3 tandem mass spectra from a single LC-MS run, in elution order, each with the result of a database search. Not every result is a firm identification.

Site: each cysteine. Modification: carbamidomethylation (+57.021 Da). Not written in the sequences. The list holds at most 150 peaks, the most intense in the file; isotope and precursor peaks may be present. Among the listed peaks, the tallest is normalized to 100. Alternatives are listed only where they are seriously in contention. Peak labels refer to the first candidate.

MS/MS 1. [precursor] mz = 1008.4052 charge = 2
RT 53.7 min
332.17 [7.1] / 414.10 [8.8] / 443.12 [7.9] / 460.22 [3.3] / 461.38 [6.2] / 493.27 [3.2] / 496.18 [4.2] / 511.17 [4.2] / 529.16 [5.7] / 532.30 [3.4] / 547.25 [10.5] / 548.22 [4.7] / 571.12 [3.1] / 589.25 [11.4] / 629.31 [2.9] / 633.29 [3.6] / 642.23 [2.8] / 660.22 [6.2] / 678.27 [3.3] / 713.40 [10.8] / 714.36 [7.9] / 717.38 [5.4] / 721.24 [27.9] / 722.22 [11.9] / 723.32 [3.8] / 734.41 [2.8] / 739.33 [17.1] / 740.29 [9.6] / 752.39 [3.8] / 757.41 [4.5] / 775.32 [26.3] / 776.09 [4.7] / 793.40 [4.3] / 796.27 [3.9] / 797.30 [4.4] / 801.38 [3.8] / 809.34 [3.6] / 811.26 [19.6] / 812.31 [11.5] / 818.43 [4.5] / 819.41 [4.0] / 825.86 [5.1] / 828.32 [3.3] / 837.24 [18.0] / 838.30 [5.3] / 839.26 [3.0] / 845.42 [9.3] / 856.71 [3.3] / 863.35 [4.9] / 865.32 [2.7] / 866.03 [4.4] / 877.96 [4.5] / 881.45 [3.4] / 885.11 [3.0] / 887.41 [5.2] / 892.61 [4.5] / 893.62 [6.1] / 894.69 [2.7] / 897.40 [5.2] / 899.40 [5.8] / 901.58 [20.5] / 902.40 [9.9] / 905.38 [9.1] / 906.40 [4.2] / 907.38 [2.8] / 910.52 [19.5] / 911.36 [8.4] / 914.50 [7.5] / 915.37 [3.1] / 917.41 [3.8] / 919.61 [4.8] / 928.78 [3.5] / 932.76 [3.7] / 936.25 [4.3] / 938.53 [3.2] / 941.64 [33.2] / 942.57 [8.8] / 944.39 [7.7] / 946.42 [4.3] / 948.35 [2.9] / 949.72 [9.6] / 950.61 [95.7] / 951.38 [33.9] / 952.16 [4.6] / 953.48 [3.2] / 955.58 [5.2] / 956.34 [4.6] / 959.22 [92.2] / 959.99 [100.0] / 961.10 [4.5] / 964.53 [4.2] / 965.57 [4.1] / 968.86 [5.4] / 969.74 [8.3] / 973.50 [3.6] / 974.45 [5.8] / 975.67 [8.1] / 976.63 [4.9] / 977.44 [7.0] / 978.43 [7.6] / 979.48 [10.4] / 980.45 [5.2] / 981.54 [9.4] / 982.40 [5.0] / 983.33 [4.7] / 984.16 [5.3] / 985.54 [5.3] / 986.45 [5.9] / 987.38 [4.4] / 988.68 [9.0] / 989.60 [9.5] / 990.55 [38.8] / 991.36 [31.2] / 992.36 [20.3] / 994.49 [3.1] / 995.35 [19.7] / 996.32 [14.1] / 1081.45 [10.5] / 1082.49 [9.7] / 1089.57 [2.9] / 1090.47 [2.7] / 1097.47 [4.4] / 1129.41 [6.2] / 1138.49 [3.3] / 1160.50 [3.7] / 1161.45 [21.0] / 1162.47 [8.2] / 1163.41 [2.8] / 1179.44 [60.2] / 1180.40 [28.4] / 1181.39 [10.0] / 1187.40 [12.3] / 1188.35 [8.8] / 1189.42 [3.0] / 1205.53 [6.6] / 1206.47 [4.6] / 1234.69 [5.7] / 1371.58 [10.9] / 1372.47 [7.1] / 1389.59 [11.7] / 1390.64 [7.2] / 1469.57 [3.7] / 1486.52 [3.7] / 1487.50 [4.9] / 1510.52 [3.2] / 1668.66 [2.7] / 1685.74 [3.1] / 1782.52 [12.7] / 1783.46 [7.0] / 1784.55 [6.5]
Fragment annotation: y5 547.25; y7 811.26; y9 995.35; y11 1179.44; y13 1389.59; b5 460.22; b8 837.24; b12 1205.53; b14 1469.57; b17 1782.52; y3-NH3 332.17; y7-H3PO4 713.40; y9-H3PO4 897.40; y9-H2O 977.44; y11-H3PO4 1081.45; y11-H2O 1161.45; y17-H2O++ 905.38; b8-H3PO4 739.33; b12-H2O 1187.40; a8 809.34; b14-H3PO4 or y13-H2O 1371.58; precursor-H3PO4++ 959.22; y5 M+1 548.22; b8-H3PO4 M+1 740.29; y7 M+1 812.31; b8 M+1 838.30; y9 M+1 996.32; y11-H2O M+1 1162.47; y11 M+1 1180.40; b12-H2O M+1 1188.35; b12 M+1 1206.47; y13 M+1 1390.64; b17 M+1 1783.46
Sequences that fit:
* MGPSSS[+79.9663]PIPSPSPS[+79.9663]PTDSK (confidence 85%)

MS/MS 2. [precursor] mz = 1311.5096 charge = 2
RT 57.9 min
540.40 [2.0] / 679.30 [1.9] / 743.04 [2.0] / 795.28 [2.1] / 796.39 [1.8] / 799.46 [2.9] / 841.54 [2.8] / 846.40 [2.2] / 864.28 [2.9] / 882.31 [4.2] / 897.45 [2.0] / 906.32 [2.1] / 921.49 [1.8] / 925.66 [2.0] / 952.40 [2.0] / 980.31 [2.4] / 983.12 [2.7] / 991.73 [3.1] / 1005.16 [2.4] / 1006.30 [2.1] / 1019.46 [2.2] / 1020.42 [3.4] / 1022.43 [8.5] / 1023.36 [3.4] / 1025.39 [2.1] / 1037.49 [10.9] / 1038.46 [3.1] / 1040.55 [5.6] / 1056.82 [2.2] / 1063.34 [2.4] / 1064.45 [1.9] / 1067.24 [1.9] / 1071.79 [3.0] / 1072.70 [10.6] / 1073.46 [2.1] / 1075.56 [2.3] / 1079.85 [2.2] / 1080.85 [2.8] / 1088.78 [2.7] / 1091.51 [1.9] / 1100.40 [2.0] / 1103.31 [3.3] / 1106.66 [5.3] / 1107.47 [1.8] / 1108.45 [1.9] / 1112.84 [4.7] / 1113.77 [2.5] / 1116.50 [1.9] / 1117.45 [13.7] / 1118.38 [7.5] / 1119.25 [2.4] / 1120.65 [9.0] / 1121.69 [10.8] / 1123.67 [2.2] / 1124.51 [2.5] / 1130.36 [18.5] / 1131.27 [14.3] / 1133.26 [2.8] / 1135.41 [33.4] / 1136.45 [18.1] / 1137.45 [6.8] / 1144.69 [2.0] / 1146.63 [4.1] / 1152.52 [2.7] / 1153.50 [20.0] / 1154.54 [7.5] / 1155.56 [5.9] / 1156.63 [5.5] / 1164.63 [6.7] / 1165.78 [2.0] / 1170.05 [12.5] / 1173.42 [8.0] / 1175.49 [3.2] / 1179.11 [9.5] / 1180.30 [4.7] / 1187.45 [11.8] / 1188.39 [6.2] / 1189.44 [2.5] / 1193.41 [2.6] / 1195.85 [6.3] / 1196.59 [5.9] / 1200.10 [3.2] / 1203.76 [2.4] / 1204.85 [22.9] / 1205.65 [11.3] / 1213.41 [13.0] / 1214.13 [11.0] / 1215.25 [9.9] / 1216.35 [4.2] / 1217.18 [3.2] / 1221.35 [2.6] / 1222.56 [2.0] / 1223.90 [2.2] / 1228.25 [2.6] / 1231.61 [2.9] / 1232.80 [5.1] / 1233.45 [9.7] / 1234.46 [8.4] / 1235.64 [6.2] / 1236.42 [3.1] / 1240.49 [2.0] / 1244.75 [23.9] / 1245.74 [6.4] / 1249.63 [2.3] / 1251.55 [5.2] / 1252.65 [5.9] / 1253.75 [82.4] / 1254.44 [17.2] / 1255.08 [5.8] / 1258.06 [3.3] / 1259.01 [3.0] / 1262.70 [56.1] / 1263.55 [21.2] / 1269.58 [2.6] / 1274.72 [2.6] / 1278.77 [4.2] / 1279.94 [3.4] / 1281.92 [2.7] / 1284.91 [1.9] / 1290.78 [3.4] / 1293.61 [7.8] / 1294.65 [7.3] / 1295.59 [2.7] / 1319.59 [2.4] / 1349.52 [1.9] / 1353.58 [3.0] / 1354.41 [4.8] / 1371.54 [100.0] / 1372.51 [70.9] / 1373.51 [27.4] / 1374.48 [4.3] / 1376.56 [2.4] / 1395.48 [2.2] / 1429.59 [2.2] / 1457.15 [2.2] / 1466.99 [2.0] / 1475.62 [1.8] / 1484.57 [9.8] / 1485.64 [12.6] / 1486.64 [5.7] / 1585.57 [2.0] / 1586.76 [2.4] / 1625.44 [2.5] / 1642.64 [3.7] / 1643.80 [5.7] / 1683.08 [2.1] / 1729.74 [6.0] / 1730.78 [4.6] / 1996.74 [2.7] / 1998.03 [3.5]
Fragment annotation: y10 1130.36; y11 1187.45; y13 1371.54; y14 1484.57; y16 1642.64; y17 1729.74; y22++ 1204.85; b8 980.31; b9 1037.49; b11 1251.55; b22++ 1179.11; y13-H2O 1353.58; b7-H3PO4 795.28; b8-H3PO4 882.31; b9-NH3 1020.42; b10-H3PO4 1040.55; b11-H3PO4 1153.50; b11-H2O 1233.45; precursor-H3PO4++ 1262.70; b9 M+1 1038.46; y10 M+1 1131.27; b11-H3PO4 M+1 1154.54; y11 M+1 1188.39; y13 M+1 1372.51; y17 M+1 1730.78
Sequences that fit:
* TLSQS[+79.9663]S[+79.9663]ESGTLPSGPPGHTM[+15.9949]EVSC (confidence 25%)
* TLS[+79.9663]QSS[+79.9663]ESGTLPSGPPGHTM[+15.9949]EVSC (confidence 20%)
* TLS[+79.9663]QS[+79.9663]SESGTLPSGPPGHTM[+15.9949]EVSC (confidence 15%)
* T[+79.9663]LSQSS[+79.9663]ESGTLPSGPPGHTM[+15.9949]EVSC (confidence 10%)
The peaks do not settle the modification site.

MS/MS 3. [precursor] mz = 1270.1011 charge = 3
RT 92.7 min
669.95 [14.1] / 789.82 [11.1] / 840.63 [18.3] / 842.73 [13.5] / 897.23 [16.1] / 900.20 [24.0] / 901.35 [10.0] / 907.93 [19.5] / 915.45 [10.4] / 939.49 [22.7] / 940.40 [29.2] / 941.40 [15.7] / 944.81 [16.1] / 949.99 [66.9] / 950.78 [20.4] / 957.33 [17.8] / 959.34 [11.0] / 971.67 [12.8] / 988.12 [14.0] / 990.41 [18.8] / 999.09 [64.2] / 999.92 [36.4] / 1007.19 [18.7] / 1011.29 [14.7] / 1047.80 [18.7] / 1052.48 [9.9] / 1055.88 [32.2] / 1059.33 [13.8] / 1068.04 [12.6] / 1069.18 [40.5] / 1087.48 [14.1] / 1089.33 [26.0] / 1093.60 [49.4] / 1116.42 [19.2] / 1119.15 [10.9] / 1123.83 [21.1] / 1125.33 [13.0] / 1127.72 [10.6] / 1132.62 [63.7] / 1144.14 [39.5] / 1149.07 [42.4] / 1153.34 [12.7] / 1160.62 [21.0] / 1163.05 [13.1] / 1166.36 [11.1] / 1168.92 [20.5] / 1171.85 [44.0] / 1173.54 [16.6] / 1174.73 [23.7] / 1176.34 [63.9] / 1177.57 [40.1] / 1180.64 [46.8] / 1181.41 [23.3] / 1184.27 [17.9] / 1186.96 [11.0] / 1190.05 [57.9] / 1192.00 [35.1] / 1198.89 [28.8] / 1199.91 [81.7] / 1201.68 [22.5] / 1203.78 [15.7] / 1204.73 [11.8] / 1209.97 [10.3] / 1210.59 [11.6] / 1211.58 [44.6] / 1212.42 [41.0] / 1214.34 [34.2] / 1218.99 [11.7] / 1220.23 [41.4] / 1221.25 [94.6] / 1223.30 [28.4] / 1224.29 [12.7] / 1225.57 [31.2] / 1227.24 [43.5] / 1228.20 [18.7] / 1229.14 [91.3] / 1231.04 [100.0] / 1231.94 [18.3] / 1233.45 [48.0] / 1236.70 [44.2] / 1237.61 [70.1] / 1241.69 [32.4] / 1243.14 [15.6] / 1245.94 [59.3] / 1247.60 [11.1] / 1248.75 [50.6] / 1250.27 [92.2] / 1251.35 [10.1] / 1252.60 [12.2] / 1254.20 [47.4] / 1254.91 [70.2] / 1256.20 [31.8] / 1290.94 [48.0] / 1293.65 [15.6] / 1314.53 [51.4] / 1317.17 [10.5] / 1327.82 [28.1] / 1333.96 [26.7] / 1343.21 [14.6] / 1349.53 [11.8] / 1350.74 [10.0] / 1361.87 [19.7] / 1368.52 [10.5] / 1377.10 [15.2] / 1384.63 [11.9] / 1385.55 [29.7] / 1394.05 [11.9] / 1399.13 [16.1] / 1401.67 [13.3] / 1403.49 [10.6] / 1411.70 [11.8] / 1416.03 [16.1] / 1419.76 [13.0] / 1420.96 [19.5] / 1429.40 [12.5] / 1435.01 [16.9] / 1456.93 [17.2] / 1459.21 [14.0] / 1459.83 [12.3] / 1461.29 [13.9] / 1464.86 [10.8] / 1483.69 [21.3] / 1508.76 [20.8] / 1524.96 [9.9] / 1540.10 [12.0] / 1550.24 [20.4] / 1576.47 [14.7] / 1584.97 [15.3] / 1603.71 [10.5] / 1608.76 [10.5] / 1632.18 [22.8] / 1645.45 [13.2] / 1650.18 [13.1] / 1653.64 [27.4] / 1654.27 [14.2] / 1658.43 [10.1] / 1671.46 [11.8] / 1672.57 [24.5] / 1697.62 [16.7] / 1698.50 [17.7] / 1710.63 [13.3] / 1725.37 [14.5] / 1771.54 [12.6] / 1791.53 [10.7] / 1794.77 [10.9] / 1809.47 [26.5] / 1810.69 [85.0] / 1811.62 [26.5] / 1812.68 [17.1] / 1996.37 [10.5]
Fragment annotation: none
Sequences that fit: unassigned

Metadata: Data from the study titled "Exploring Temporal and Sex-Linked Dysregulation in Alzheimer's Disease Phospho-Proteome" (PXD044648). The sample is from Mus musculus. Experimental condition: material: hippocampus; time: 9 months of age; extract: TiO2-enriched phosphopeptides. For digestion, trypsin was used. How were the spectra acquired? On LTQ Orbitrap Elite, using CID. Fragments were measured at unit resolution, so match them within 0.5 m/z.